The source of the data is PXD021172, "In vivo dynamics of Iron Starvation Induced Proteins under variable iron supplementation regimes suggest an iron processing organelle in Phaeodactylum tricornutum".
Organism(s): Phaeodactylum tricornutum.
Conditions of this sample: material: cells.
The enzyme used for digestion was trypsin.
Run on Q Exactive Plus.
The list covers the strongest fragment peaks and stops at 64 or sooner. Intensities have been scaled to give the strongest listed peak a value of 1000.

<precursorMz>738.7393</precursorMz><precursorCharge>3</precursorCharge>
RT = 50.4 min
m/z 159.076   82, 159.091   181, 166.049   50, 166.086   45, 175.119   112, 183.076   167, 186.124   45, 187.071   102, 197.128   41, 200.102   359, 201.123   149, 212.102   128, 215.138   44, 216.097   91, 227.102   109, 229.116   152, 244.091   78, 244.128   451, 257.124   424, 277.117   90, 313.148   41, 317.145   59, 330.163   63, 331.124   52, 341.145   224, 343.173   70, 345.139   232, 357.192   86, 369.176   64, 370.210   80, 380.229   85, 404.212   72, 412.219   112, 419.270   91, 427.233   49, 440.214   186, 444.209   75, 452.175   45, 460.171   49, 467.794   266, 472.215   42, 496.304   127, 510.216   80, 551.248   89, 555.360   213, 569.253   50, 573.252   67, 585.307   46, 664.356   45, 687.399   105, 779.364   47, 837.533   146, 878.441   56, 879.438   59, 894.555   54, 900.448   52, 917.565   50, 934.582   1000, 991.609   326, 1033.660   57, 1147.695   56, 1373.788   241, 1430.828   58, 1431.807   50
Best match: [Carbamidomethyl]-AQIGWVEPENVPPGKPGLLR (confidence 35%) or AQIGWVE[Carbamidomethyl]PENVPPGKPGLLR (confidence 20%)
These differ only in where the modification sits.
Peak identities under the best match: {"immonium W": 159.09, "y1": 175.12, "b2": 257.12, "internal PEN": 341.15, "internal IGW": 357.19, "b3": 370.21, "internal PPGK": 380.23, "y8 2+": 419.27, "b4": 427.23, "internal PENV": 440.21, "y9 2+": 467.79, "y5": 555.36, "y13 2+": 687.40, "y8": 837.53, "y9-NH3": 917.57, "y9": 934.58, "y10": 1033.66, "y11": 1147.70, "y13": 1373.79}